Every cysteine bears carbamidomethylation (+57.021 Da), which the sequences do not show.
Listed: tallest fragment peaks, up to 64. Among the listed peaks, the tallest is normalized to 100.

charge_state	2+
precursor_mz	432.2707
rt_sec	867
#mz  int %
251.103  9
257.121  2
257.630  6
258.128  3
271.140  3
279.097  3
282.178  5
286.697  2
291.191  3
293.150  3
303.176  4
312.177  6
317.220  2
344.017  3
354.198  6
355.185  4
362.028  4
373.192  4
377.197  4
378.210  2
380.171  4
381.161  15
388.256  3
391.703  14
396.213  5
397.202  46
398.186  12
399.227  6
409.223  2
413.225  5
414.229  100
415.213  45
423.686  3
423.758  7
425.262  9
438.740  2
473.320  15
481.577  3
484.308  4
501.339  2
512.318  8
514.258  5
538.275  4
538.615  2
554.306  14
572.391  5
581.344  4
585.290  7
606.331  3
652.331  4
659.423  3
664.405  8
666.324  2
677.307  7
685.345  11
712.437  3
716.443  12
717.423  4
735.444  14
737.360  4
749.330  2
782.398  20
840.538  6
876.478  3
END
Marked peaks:
y3 +GLK	317.220
y4 +A	388.256
y5 +I	501.339
y6 +Y	664.405
y7 +A	735.444
b7	717.423
y5-NH3	484.308
precursor-NH3++	423.758
Best match: KAYIAGLK
Posterior probability: 90%
Mods: none
Chemical formula: C41H70N10O10
Calculated mass: 862.5276 Da
Share of listed intensity explained: 8%
Cleavages seen: 6 of 7
Species: Myxococcus xanthus
Residues whose order the peaks leave open: G6-L7

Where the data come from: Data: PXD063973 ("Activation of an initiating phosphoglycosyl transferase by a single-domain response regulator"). Taxon: Myxococcus xanthus DK 1622. The sample: strain: DK1622 background; material: cells. The peptides come from proteins digested with trypsin. Instrument: Orbitrap Exploris 480 (fragmentation by HCD).